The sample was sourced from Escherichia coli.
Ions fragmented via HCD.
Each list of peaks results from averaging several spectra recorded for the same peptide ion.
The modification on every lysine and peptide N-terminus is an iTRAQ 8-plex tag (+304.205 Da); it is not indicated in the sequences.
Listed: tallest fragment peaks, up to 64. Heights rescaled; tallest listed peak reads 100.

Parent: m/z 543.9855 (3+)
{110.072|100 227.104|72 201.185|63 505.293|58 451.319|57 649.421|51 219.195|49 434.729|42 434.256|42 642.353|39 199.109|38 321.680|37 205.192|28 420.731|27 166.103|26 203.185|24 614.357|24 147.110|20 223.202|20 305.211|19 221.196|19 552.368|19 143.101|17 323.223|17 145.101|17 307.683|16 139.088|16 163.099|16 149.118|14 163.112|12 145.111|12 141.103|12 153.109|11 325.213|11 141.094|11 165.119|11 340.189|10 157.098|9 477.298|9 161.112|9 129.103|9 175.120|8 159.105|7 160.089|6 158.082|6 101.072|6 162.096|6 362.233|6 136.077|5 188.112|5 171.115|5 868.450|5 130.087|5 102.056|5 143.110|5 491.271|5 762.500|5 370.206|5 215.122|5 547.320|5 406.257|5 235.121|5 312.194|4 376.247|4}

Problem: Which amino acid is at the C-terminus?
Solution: It is lysine (K).

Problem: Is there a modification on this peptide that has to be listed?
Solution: No modification to report.

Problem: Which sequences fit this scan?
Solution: EAHPEIPTK
Match confidence: 0.99

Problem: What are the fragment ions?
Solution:
- y1, 451.319
- y2, 552.368
- y3, 649.421
- y3^2+, 325.213
- y4, 762.500
- b1, 434.256
- b2, 505.293
- b3, 642.353
- b3^2+, 321.680
- b4^2+, 370.206
- b5, 868.450
- b5^2+, 434.729
- b6^2+, 491.271
- a1, 406.257
- a2, 477.298
- a3, 614.357
- int PT-CO, 171.115
- int PT, 199.109
- int PE, 227.104
- int HP, 235.121
- int IPT, 312.194
- int PEI, 340.189
- immonium E, 102.056
- immonium H, 110.072
- cleaved tag, 305.211

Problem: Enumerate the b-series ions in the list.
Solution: b1, b2, b3, b4, b5 and b6.

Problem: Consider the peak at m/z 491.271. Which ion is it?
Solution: What appears at m/z 491.271 is b6^2+, namely the first 6 residues (EAHPEI), charge 2+.

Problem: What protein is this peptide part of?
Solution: Lipoyl synthase (lipA, P60716), residues 223 to 231.